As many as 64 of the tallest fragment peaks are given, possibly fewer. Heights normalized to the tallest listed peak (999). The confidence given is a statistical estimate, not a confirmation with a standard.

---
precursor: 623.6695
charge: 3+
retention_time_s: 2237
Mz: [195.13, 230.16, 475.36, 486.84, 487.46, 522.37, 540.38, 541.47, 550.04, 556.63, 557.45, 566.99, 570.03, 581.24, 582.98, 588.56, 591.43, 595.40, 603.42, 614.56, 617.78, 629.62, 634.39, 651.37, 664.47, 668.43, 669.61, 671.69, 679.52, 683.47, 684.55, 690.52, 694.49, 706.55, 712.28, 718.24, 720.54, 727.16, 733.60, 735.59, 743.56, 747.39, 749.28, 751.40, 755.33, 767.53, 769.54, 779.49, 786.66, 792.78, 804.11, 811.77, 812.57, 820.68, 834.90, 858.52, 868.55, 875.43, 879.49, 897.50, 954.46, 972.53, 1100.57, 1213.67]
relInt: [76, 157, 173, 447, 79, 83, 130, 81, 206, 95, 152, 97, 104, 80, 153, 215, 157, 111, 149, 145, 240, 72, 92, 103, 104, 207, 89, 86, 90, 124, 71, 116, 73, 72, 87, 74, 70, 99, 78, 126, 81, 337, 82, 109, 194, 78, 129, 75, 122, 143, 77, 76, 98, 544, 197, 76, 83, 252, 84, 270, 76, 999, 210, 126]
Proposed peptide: TQGLQKLQPGAGSQGATAR [very strong]
Theoretical neutral mass: 1867.9864 Da
Precursor mass error: +0.1 ppm
Bond coverage: 12 of 18
Protein match: Pyrin domain-containing protein (LOC110086382, A0ABM5EIL7)
Neutral mass: 1867.987 Da
Order taken from the database: T1-Q2, G3-L4, G10-A11, G15-T17, A18-R19
Ions assigned: 972.53 [y_11], 820.68 [y_17++], 486.84 [y_11++], 747.39 [y_8], 897.50 [b_8], 875.43 [y_10], 617.78 [parent-H2O+++], 1100.57 [y_12], 475.36 [y_5], 230.16 [b_2], 603.42 [y_6], 769.54 [b_7], 735.59 [y_15++], 1213.67 [y_13], 690.52 [y_7], 751.40 [b_7-H2O], 812.57 [b_17++], 671.69 [y_14++], 879.49 [b_8-H2O], 858.52 [y_10-NH3], 954.46 [y_11-H2O]

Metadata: Taxonomy: Pogona vitticeps. The proteins underwent trypsin digestion. The mass spectrometer used for acquisition was Orbitrap Fusion Lumos. MS2 resolution: low (0.5 m/z tolerance).